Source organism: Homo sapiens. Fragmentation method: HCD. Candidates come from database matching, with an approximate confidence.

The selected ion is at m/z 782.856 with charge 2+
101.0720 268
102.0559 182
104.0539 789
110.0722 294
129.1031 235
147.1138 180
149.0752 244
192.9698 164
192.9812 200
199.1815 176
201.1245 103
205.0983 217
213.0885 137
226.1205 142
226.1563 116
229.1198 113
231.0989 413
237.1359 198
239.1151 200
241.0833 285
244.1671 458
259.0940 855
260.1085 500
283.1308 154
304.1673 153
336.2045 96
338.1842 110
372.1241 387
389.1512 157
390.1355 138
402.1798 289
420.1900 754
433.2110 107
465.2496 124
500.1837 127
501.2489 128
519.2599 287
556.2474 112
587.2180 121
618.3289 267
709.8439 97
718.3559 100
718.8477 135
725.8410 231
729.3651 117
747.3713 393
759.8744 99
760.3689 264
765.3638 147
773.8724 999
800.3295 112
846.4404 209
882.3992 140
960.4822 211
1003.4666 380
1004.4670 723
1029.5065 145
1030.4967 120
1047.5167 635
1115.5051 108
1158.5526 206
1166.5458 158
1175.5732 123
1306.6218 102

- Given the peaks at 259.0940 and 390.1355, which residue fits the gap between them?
  The observed gap, 131.0415, agrees with the residue mass of methionine (M), 131.0405.

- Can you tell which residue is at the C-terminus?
  Y (tyrosine).

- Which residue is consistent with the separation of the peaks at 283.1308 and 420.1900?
  The match is histidine (H): gap 137.0592, residue mass 137.0589.

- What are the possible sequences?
  EEMQSNVEVVHTY
How sure: 0.99

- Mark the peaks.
  283.1308,y2
420.1900,y3
519.2599,y4
618.3289,y5
747.3713,y6
846.4404,y7
960.4822,y8
1047.5167,y9
1175.5732,y10
1306.6218,y11
259.0940,b2
390.1355,b3
402.1798,y3-H2O
501.2489,y4-H2O
729.3651,y6-H2O
1029.5065,y9-H2O
1030.4967,y9-NH3
1158.5526,y10-NH3
241.0833,b2-H2O
372.1241,b3-H2O
500.1837,b4-H2O
587.2180,b5-H2O
800.3295,b7-H2O
102.0559,a1
231.0989,a2
201.1245,internal VE-CO
229.1198,internal VE
237.1359,internal VH
239.1151,internal HT
260.1085,internal MQ
336.2045,internal VVH
338.1842,internal VHT
389.1512,internal EMQ
465.2496,internal EVVH
101.0720,immonium Q
104.0539,immonium M
110.0722,immonium H

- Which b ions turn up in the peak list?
  b2 and b3.